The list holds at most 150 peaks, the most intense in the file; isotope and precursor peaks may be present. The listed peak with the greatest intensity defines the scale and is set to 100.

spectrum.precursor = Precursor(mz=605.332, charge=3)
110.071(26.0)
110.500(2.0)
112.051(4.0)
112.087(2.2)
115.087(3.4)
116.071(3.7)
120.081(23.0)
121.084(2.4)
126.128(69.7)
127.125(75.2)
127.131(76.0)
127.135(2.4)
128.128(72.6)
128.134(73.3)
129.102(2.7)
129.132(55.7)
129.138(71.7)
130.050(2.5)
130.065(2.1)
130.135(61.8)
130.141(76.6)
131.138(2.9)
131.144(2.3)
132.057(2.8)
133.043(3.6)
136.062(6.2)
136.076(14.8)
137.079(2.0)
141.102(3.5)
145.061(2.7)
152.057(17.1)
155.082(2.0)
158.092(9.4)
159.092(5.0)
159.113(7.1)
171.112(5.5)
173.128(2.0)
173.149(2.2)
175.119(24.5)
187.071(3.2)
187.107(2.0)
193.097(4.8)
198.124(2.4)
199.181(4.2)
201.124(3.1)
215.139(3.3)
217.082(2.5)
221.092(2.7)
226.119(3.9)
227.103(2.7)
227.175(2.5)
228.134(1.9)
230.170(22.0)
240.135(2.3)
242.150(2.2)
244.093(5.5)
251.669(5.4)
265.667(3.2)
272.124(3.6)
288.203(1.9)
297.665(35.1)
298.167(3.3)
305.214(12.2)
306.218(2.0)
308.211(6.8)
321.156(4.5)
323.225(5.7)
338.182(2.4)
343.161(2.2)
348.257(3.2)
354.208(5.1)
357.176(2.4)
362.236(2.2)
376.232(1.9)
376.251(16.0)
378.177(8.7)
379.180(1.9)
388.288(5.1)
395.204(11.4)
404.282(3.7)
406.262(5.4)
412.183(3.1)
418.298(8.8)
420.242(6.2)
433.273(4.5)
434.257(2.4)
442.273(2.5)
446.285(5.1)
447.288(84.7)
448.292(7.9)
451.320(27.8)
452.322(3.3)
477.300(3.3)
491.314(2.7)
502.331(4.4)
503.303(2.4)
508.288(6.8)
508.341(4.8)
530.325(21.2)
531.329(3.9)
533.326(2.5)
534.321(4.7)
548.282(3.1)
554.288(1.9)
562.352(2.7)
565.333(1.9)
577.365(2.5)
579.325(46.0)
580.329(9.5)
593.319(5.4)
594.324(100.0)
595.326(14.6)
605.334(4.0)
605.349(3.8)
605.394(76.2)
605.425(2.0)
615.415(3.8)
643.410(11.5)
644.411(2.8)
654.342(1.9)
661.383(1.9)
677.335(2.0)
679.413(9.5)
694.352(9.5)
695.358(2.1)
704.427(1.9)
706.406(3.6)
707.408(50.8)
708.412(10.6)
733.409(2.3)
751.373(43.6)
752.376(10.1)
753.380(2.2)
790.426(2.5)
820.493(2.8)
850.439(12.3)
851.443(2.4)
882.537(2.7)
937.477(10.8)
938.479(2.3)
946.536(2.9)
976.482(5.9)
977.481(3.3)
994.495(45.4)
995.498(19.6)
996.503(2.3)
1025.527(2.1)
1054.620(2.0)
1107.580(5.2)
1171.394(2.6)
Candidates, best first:
#1 [TMTpro]-AAM[Oxidation]LLGSVGDALGYR (99%)
PTMs: a TMTpro tag on the N-terminus and oxidation on M3; Calculated monoisotopic mass: 1812.9729 Da; Intensity explained: 75%; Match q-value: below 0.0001; Organism: Homo sapiens; Order taken from the database: none
What each peak is: 112.087 [immonium R-NH3], 126.128 [reporter ion], 127.125 [reporter ion], 127.131 [reporter ion], 127.135 [reporter ion], 128.128 [reporter ion], 128.134 [reporter ion], 129.132 [reporter ion], 129.138 [reporter ion], 130.135 [reporter ion], 130.141 [reporter ion], 131.138 [reporter ion], 131.144 [reporter ion], 136.076 [immonium Y], 137.079 [immonium Y 13C], 145.061 [internal GS], 158.092 [y1-NH3], 159.113 [internal SV-CO], 171.112 [internal LG], 175.119 [y1], 187.071 [internal DA], 187.107 [internal SV], 193.097 [internal GY-CO], 199.181 [internal LL-CO], 221.092 [internal GY], 227.175 [internal LL], 242.150 [internal ALG], 244.093 [internal GDA], 272.124 [internal VGD], 305.214 [tag ion], 306.218 [tag ion 13C], 321.156 [y2-NH3], 338.182 [y2], 343.161 [internal VGDA], 348.257 [a1], 357.176 [internal GDAL], 376.251 [b1], 378.177 [y3-NH3], 379.180 [y3-NH3 13C], 395.204 [y3], 447.288 [b2], 448.292 [b2 13C], 508.288 [y4], 530.325 [b3-CH4SO], 531.329 [b3-CH4SO 13C], 554.288 [y11^2], 579.325 [y5], 580.329 [y5 13C], 594.324 [b3], 595.326 [b3 13C], 605.334 [p^3], 643.410 [b4-CH4SO], 644.411 [b4-CH4SO 13C], 679.413 [a4], 694.352 [y6], 695.358 [y6 13C], 707.408 [b4], 708.412 [b4 13C], 751.373 [y7], 752.376 [y7 13C], 753.380 [y7 13C2], 820.493 [b5], 850.439 [y8], 851.443 [y8 13C], 937.477 [y9], 938.479 [y9 13C], 946.536 [b7-H2O], 976.482 [y10-H2O], 977.481 [y10-H2O 13C], 994.495 [y10], 995.498 [y10 13C], 996.503 [y10 13C2], 1107.580 [y11]

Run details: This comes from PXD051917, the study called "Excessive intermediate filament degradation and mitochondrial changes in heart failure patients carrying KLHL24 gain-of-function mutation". Origin (species): Homo sapiens. The proteins were cleaved with trypsin. Fragment spectra were generated by HCD and measured on Orbitrap Exploris 480.